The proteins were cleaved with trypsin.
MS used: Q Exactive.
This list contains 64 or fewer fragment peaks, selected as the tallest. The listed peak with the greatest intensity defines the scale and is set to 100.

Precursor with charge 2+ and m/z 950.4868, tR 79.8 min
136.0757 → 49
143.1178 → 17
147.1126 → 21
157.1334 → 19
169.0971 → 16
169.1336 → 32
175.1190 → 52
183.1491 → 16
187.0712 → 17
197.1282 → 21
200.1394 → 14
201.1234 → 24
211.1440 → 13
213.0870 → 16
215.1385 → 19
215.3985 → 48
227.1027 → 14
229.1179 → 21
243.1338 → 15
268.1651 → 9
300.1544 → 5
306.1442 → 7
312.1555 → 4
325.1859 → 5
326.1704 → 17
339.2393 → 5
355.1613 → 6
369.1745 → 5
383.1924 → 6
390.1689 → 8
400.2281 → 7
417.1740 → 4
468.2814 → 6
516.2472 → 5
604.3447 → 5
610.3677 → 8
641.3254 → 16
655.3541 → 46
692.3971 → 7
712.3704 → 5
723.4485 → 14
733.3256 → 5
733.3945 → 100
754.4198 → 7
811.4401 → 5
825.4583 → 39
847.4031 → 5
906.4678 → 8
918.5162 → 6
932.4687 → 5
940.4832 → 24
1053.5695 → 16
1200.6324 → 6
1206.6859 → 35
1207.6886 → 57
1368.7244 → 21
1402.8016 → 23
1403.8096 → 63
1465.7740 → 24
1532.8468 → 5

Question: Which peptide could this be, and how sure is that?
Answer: EGFTPPAFLDAVPSAPAGR
Confidence: 0.99

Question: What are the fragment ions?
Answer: 175.1190: y1, 400.2281: y4, 655.3541: y7, 754.4198: y8, 825.4583: y9, 940.4832: y10, 1053.5695: y11, 1200.6324: y12, 1368.7244: y14, 1465.7740: y15, 733.3945: y15++, 187.0712: b2, 847.4031: b8, 417.1740: b4-H2O, 306.1442: a3, 268.1651: internal AVP, 300.1544: internal LDA, 383.1924: internal DAVP, 641.3254: internal PPAFLD